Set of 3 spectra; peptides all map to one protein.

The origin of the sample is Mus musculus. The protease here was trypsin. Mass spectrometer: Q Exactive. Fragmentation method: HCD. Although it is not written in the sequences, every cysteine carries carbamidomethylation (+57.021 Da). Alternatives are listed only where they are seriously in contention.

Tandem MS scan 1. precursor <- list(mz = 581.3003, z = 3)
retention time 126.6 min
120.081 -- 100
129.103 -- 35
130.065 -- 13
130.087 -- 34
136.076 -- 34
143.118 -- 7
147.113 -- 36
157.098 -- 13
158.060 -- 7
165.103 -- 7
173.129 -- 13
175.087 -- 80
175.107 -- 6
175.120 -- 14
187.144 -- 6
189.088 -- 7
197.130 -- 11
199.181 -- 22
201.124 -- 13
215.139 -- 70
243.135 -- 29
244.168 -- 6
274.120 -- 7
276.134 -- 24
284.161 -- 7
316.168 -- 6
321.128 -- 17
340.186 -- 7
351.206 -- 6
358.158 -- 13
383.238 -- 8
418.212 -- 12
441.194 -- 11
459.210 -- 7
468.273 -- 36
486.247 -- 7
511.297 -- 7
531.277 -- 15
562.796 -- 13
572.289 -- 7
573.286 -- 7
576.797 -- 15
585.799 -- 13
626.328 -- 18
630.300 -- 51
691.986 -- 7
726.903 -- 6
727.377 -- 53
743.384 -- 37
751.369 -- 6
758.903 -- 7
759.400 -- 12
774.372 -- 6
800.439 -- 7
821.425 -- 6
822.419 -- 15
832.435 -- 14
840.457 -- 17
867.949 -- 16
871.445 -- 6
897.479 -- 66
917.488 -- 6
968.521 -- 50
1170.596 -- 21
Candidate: LEDTLW(ox)AGLTDQHVK (90%)
Peaks accounted for: 215.139 = a2+ | 897.479 = y8+ | 727.377 = y6+ | 968.521 = y9+ | 147.113 = y1+ | 129.103 = y1-H2O+ | 130.087 = y1-NH3+ | 243.135 = b2+ | 1170.596 = y10+ | 626.328 = y5+ | 840.457 = y7+ | 576.797 = y10-H2O++ | 585.799 = y10++ | 358.158 = b3+ | 441.194 = b4-H2O+ | 383.238 = y3+ | 459.210 = b4+ | 511.297 = y4+ | 572.289 = b5+ | 774.372 = b6+ | 871.445 = prec++

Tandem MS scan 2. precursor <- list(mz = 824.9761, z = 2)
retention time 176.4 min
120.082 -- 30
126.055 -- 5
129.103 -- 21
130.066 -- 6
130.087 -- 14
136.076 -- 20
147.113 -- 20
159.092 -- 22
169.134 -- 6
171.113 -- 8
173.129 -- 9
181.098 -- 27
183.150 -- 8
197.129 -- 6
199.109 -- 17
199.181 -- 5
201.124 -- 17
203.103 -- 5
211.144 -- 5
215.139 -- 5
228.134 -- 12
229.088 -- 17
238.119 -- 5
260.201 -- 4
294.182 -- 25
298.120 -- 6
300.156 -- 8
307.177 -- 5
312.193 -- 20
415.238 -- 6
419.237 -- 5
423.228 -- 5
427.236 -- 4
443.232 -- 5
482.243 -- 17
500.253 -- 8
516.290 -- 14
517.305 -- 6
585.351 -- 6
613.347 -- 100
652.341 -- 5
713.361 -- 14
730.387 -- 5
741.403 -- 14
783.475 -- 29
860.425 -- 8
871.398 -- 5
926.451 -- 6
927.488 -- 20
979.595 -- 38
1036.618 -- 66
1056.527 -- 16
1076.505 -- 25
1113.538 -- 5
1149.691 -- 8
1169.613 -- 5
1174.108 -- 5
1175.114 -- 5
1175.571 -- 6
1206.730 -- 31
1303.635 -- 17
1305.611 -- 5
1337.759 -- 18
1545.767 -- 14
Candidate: PTIMGIGPVPAINGALK (99%)
Peaks accounted for: 613.347 = b6+ | 1036.618 = y11+ | 979.595 = y10+ | 1206.730 = y13+ | 783.475 = y8+ | 181.098 = b2-H2O+ | 294.182 = b3-H2O+ | 129.103 = y1-H2O+ | 312.193 = b3+ | 147.113 = y1+ | 1337.759 = y14+ | 199.109 = b2+ | 482.243 = b5-H2O+ | 130.087 = y1-NH3+ | 228.134 = internal-IN | 171.113 = a2+ | 1149.691 = y12+ | 500.253 = b5+ | 415.238 = a4+ | 197.129 = internal-PV | 169.134 = internal-PV-CO | 215.139 = internal-TI | 443.232 = b4+ | 652.341 = b7-H2O+ | 260.201 = y2+

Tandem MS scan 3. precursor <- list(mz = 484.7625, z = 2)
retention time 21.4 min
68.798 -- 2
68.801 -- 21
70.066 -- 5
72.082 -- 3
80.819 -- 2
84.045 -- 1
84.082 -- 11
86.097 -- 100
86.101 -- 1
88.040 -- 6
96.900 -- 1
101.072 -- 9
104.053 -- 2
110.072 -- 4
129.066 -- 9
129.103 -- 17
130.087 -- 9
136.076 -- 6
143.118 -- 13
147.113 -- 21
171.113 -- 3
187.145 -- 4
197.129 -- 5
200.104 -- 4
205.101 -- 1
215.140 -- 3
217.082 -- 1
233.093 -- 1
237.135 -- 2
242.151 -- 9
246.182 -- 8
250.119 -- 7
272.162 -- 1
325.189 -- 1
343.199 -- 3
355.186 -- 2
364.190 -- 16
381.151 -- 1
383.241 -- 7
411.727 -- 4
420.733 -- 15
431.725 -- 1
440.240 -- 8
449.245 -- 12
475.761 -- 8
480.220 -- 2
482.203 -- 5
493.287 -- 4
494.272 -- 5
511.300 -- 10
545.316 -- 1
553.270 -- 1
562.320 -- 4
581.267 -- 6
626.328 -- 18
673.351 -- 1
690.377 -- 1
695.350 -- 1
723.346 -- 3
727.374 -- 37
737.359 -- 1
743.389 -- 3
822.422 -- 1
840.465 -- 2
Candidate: AGLTDQHVK (99%)
Peaks accounted for: 86.097 = imm. L/I | 727.374 = y6+ | 147.113 = y1+ | 626.328 = y5+ | 129.103 = y1-H2O+ | 364.190 = y6++ | 420.733 = y7++ | 143.118 = internal-GL-CO | 449.245 = y8++ | 84.082 = imm. K-NH3 | 511.300 = y4+ | 130.087 = y1-NH3+ | 242.151 = b3+ | 101.072 = a2+ | 129.066 = b2+ | 440.240 = y8-H2O++ | 246.182 = y2+ | 475.761 = prec-H2O++ | 383.241 = y3+ | 88.040 = imm. D | 494.272 = y4-NH3+ | 482.203 = internal-TDQH | 197.129 = internal-LT-H2O | 411.727 = y7-H2O++ | 110.072 = imm. H | 187.145 = internal-LT-CO | 493.287 = y4-H2O+ | 171.113 = internal-GL | 215.140 = internal-LT | 72.082 = imm. V | 343.199 = b4+ | 723.346 = b7+ | 355.186 = y6-H2O++ | 237.135 = internal-HV | 840.465 = y7+ | 480.220 = internal-DQHV | 325.189 = b4-H2O+ | 381.151 = internal-DQH | 695.350 = a7+ | 84.045 = imm. Q-NH3 | 272.162 = internal-GLT | 217.082 = internal-TD

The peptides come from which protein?
3-ketoacyl-CoA thiolase, mitochondrial (Acaa2, Q8BWT1).

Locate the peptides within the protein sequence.
LEDTLWAGLTDQHVK (144-158), AGLTDQHVK (150-158), PTIMGIGPVPAINGALK (289-305).

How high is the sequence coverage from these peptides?
The protein has 397 residues and they cover 32 of them (8%).